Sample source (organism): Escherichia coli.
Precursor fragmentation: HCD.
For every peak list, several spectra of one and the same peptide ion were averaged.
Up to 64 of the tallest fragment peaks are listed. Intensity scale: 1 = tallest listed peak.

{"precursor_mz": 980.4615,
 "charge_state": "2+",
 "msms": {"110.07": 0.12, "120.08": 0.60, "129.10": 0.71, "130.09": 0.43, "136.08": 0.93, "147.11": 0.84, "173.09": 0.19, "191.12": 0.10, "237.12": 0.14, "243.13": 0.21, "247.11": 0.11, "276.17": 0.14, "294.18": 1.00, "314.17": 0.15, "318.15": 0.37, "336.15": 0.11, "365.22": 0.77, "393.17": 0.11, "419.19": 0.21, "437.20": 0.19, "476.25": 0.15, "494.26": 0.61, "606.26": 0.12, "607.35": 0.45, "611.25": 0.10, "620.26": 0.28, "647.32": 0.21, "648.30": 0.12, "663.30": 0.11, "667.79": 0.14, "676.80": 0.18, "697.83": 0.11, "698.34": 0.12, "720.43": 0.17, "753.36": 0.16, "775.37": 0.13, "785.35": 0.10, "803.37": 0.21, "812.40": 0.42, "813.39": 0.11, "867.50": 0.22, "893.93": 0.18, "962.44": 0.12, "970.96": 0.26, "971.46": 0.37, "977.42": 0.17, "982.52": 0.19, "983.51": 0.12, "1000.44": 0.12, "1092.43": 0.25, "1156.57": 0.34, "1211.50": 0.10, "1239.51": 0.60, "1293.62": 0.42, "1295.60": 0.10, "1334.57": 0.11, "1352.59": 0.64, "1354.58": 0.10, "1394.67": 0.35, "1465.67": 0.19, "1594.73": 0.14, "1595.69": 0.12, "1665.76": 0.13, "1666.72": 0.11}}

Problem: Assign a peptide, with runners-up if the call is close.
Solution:
  ATYTQTHM(co2)DFIIEAFK 0.99

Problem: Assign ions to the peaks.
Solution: 110.07 -> H immonium | 120.08 -> F immonium | 129.10 -> y1-H2O | 130.09 -> y1-NH3 | 136.08 -> Y immonium | 147.11 -> y1 | 173.09 -> b2 | 243.13 -> int. IE | 276.17 -> y2-H2O | 294.18 -> y2 | 314.17 -> int. IEA | 318.15 -> b3-H2O | 336.15 -> b3 | 365.22 -> y3 | 393.17 -> int. YTQ | 419.19 -> b4-H2O | 437.20 -> b4 | 476.25 -> y4-H2O | 494.26 -> y4 | 607.35 -> y5 | 648.30 -> b6-H2O | 698.34 -> y11++ | 720.43 -> y6 | 753.36 -> y12-H2O++ | 775.37 -> a7 | 803.37 -> b7 | 867.50 -> y7 | 971.46 -> precursor-H2O++ | 982.52 -> y8

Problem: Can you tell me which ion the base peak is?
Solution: The ion observed at m/z 294.18 is y2. It represents the last 2 residues (FK), charge 1+.